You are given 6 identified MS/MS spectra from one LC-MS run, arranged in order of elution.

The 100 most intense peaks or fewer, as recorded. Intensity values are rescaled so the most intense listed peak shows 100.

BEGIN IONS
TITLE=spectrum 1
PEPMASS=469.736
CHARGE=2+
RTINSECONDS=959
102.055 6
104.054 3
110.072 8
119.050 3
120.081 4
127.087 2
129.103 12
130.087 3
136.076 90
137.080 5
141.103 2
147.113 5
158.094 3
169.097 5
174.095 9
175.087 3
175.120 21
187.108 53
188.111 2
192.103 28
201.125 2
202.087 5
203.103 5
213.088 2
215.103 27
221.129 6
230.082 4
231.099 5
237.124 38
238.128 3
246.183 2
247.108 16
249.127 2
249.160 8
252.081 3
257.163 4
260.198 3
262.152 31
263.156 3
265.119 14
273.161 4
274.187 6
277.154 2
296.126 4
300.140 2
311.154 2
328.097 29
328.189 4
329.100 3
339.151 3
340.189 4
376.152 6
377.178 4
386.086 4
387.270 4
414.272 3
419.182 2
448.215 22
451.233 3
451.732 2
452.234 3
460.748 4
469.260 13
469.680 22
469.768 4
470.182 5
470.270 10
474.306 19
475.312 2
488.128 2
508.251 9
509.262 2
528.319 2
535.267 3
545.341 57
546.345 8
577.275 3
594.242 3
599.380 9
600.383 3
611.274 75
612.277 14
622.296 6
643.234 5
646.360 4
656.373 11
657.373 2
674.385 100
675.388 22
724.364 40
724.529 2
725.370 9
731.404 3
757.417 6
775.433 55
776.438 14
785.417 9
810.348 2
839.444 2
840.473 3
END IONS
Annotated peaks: 175.120: y1 +R, 262.152: y2 +S, 377.178: y3 +D, 448.215: y4 +A, 611.274: y5 +Y, 724.364: y6 +L, 215.103: b2 +DV, 328.189: b3 +L, 158.094: y1-17, 187.108: a2, 136.076: immonium Y, 137.080: immonium Y M+1, 188.111: a2 M+1, 263.156: y2 M+1, 612.277: y5 M+1, 725.370: y6 M+1
Peptide: DVLYADSR (prob. 99%)
Chemical formula: C40H63N11O15; Calculated mass: 937.4505 Da; Bonds covered: 6 of 7; Source protein: Peptidase, M16 family, putative (DVU_2379, Q729H2); Position in protein: 223-230
Probable second peptide in the scan: YTEASLVR (2+), giving 265.119: b2, 274.187: y2, 387.270: y3, 474.306: y4, 545.341: y5, 674.385: y6, 775.433: y7

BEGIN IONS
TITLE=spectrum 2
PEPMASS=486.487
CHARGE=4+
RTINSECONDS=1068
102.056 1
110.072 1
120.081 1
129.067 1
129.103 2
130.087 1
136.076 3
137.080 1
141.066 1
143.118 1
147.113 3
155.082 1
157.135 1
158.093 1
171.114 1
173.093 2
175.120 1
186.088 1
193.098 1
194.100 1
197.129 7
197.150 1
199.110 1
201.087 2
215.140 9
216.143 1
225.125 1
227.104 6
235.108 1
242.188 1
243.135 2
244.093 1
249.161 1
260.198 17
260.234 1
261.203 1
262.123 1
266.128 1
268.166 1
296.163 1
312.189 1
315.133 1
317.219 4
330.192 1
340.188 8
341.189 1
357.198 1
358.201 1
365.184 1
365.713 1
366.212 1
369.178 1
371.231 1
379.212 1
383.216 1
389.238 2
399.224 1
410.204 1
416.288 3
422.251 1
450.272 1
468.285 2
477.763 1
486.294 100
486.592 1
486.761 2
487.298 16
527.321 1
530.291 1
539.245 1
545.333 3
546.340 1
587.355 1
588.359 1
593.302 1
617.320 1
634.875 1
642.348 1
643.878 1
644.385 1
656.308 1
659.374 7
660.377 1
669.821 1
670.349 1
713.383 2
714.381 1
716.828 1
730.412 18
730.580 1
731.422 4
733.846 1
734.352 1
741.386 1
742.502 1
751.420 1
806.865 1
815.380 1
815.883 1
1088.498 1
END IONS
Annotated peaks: 175.120: y1 +R, 383.216: y3 +AH, 530.291: y4 +F, 617.320: y5 +S, 1088.498: y9, 669.821: y11^2+ +HL, 733.846: y13^2+ +AG, 815.380: y14^2+ +Y, 201.087: b2 +AE, 158.093: y1-17, 806.865: y14-17^2+, 296.163: b3-18, 173.093: a2, 102.056: immonium E, 110.072: immonium H, 120.081: immonium F, 136.076: immonium Y, 137.080: immonium Y M+1, 734.352: y13^2+ M+1, 815.883: y14^2+ M+1
Peptide: AEIYAGHLNQDNSFAHR (prob. 90%)
Chemical formula: C84H123N27O27; Calculated mass: 1941.9082 Da; Bonds covered: 9 of 16; Source protein: glycogen phosphorylase (DVU_2349, Q729K1); Position in protein: 782-798
Probable second peptide in the scan: EIANEVGLK (2+), giving 147.113: y1, 243.135: b2, 260.198: y2, 317.219: y3, 416.288: y4, 545.333: y5, 659.374: y6, 730.412: y7

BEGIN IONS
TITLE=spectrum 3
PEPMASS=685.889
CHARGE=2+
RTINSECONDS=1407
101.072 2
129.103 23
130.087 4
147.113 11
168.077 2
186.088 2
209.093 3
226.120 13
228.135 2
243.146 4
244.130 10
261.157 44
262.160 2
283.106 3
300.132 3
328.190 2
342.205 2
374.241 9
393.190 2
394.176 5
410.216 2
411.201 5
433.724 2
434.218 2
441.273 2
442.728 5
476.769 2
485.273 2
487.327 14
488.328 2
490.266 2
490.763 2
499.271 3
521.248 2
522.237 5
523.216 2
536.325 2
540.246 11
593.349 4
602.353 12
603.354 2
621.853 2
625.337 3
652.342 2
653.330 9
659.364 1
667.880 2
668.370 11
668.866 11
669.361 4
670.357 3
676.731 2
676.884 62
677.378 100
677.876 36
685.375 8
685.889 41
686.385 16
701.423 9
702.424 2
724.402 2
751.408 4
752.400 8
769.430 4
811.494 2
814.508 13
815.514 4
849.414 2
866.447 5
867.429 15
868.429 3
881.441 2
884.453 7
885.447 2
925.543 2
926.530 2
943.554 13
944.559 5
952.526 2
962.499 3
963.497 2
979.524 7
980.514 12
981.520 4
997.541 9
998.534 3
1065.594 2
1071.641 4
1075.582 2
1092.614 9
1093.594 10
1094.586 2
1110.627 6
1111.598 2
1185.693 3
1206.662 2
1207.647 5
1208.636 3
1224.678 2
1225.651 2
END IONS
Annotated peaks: 147.113: y1 +K, 261.157: y2 +N, 374.241: y3 +I, 487.327: y4 +L, 602.353: y5 +D, 701.423: y6 +V, 814.508: y7 +L, 943.554: y8 +E, 1071.641: y9 +K, 536.325: y9^2+, 1185.693: y10 +N, 593.349: y10^2+, 621.853: y11^2+ +G, 186.088: b2 +QG, 300.132: b3 +N, 769.430: b7, 884.453: b8 +D, 442.728: b8^2+, 997.541: b9 +L, 499.271: b9^2+, 1110.627: b10 +I, 1224.678: b11 +N, 129.103: y1-18, 130.087: y1-17, 243.146: y2-18, 244.130: y2-17, 342.205: y6-18^2+, 925.543: y8-18, 926.530: y8-17, 168.077: b2-18, 283.106: b3-17, 410.216: b4-18, 411.201: b4-17, 540.246: b5-17, 652.342: b6-18, 653.330: b6-17, 751.408: b7-18, 752.400: b7-17, 866.447: b8-18, 867.429: b8-17, 433.724: b8-18^2+, 434.218: b8-17^2+, 979.524: b9-18, 980.514: b9-17, 490.266: b9-18^2+, 1092.614: b10-18, 1093.594: b10-17, 1206.662: b11-18, 1207.647: b11-17, 101.072: a1, 676.884: p-18^2+, 677.378: p-17^2+, 685.889: p^2+, 228.135: internal IN, 328.190: internal LVD, 441.273: internal LVDL, 485.273: internal NKEL, 262.160: y2 M+1, 488.328: y4 M+1, 490.763: b9-18^2+ M+1, 603.354: y5 M+1, 677.876: p-17^2+ M+1, 686.385: p^2+ M+1, 702.424: y6 M+1, 815.514: y7 M+1, 868.429: b8-17 M+1, 944.559: y8 M+1, 981.520: b9-17 M+1
Peptide: QGNKELVDLINK (prob. 99%)
Chemical formula: C59H103N17O20; Calculated mass: 1369.7565 Da; Bonds covered: 11 of 11; Source protein: Amino acid ABC transporter, periplasmic amino acid-binding protein (DVU_1238, Q72CP5); Position in protein: 214-225

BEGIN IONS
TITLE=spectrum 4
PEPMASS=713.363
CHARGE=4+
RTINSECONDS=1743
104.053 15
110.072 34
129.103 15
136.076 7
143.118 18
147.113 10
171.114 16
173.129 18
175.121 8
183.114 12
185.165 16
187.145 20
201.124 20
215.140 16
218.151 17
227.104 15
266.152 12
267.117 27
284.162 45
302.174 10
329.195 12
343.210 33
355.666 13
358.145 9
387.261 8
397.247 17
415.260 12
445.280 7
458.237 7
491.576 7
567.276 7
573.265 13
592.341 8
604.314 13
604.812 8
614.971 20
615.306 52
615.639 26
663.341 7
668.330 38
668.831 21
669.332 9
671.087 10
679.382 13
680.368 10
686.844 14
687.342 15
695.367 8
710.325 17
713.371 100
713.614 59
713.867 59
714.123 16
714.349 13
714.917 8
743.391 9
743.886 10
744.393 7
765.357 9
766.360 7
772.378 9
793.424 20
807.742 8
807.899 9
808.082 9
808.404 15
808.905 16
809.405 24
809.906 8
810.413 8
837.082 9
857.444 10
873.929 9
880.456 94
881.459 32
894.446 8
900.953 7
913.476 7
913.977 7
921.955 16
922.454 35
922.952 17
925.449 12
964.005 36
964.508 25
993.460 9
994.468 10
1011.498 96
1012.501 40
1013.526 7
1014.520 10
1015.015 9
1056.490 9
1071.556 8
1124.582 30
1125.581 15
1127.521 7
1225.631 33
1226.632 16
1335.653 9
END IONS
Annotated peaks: 175.121: y1 +R, 343.210: y3 +PA, 458.237: y4 +D, 573.265: y5 +D, 710.325: y6 +H, 355.666: y6^2+, 894.446: y8 +AL, 1335.653: y13, 668.330: y13^2+, 491.576: y14^3+ +H, 772.378: y15^2+ +A, 807.899: y16^2+ +A, 857.444: y17^2+ +V, 900.953: y18^2+ +S, 807.742: y24^3+, 171.114: b2 +AV, 567.276: b5 +MQH, 680.368: b6 +I, 809.405: b7 +E, 913.476: b19^2+, 1014.520: b21^2+ +MA, 663.341: b6-17, 143.118: a2, 104.053: immonium M, 110.072: immonium H, 668.831: y13^2+ M+1, 669.332: y13^2+ M+2, 808.082: y24^3+ M+1, 808.404: y16^2+ M+1, 808.905: y16^2+ M+2, 810.413: b7 M+1, 913.977: b19^2+ M+1, 1015.015: b21^2+ M+1
Peptide: AVMQHIEAGLSVAAHPAAAMALHDDPAR (prob. 99%)
Chemical formula: C122H196N38O37S2; Calculated mass: 2849.4065 Da; Bonds covered: 19 of 27; Source protein: Pyruvate formate lyase-activating protein (Dvul_0572, A0A0H3A7Y7); Position in protein: 79-106
Probable second peptide in the scan: VTTLMSNSFNIAK (2+), giving 147.113: y1, 201.124: b2, 218.151: y2, 302.174: b3, 415.260: b4, 445.280: y4, 679.382: y6, 793.424: y7, 880.456: y8, 1011.498: y9, 1124.582: y10, 1225.631: y11

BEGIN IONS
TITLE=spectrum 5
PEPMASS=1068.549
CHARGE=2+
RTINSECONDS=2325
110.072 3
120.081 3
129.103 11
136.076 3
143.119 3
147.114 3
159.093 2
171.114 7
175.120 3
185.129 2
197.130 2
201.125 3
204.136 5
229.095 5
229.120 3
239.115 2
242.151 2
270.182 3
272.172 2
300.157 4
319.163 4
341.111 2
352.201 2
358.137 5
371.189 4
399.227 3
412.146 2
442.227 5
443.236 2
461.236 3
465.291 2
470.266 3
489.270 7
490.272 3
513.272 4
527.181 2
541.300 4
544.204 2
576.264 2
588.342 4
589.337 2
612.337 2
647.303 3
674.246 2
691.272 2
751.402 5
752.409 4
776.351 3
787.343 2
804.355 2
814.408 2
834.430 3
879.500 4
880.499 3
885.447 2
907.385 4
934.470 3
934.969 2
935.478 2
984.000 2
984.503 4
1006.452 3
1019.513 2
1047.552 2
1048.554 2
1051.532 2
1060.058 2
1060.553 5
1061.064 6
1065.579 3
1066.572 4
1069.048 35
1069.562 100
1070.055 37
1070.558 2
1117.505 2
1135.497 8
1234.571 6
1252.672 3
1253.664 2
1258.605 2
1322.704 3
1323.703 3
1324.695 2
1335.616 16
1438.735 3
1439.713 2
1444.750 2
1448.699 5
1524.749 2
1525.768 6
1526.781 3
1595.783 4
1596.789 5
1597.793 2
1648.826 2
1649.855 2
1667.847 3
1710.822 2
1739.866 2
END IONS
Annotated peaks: 147.114: y1 +K, 204.136: y2 +G, 319.163: y3 +D, 489.270: y5 +GL, 588.342: y6 +V, 751.402: y7 +Y, 879.500: y8 +K, 1065.579: y9 +W, 1322.704: y11 +AW, 1524.749: y13 +SD, 1595.783: y14 +A, 171.114: b2 +VA, 270.182: b3 +V, 399.227: b4 +E, 470.266: b5 +A, 541.300: b6 +A, 612.337: b7 +A, 814.408: b9 +SD, 885.447: b10 +A, 129.103: y1-18, 1047.552: y9-18, 1648.826: y15-18, 143.119: a2, 300.157: internal AVE, 136.076: immonium Y, 159.093: immonium W, 490.272: y5 M+1, 752.409: y7 M+1, 880.499: y8 M+1, 1048.554: y9-18 M+1, 1323.703: y11 M+1, 1324.695: y11 M+2, 1596.789: y14 M+1, 1597.793: y14 M+2
Peptide: VAVEAAASDAWWKYVGLDGK (prob. 99%)
Chemical formula: C99H146N24O29; Calculated mass: 2135.0688 Da; Bonds covered: 16 of 19; Source protein: Transketolase (tkt, Q728S3); Position in protein: 610-629

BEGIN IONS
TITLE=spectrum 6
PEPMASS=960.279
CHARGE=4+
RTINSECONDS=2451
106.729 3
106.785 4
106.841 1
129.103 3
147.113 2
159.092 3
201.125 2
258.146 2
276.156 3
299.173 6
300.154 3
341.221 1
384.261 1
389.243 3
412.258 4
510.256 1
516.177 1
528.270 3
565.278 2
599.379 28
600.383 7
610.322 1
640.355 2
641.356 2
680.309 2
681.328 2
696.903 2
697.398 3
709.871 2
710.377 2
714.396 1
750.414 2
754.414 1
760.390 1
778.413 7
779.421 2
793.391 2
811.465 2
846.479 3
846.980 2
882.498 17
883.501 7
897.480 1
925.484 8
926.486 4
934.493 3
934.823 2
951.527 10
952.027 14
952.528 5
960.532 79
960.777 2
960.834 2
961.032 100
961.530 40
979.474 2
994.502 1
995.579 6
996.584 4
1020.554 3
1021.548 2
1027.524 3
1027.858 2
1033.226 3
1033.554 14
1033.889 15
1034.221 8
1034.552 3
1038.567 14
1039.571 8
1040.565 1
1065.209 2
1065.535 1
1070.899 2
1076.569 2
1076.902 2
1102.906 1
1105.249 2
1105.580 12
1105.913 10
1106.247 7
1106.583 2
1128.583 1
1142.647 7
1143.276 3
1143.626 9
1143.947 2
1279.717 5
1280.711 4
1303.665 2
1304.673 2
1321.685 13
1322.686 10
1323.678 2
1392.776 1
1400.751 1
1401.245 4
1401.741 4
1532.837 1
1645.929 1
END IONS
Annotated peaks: 147.113: y1 +K, 276.156: y2 +E, 1128.583: y11, 1400.751: y26^2+, 1033.226: y29^3+ +PSL, 1105.249: y31^3+ +SE, 299.173: b3 +ALN, 412.258: b4 +L, 925.484: b9, 1038.567: b10 +L, 129.103: y1-18, 258.146: y2-18, 640.355: y6-17, 897.480: y17-18^2+, 1020.554: b10-18, 1033.554: b20-18^2+, 384.261: a4, 341.221: internal LNL, 159.092: immonium W, 926.486: b9 M+1, 1021.548: b10-18 M+1, 1039.571: b10 M+1, 1401.245: y26^2+ M+1, 1401.741: y26^2+ M+2
Peptide: ALNLLSEPSLPAHFVRPPSGDLVWIVDDAAARGPEK (prob. 90%)
Chemical formula: C174H273N47O51; Calculated mass: 3837.0214 Da; Bonds covered: 9 of 35; Source protein: 6-phosphogluconolactonase (pgl, Q729N7); Position in protein: 214-249
Probable second peptide in the scan: EVALDLHFIPADPLLEK (2+), giving 300.154: b3, 389.243: y3, 528.270: b5, 599.379: y5, 641.356: b6, 778.413: b7, 882.498: y8, 995.579: y9, 1142.647: y10, 1279.717: y11, 1321.685: b12

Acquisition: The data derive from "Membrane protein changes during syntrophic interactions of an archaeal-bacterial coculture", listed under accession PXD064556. Organisms in this study: Nitratidesulfovibrio vulgaris str. Hildenborough and Methanococcus maripaludis S2. Sample conditions: material: whole cells; medium: CCMA medium, anaerobic, 37 °C; time: stationary phase. Protease: trypsin. Setup: Orbitrap Exploris 480, HCD.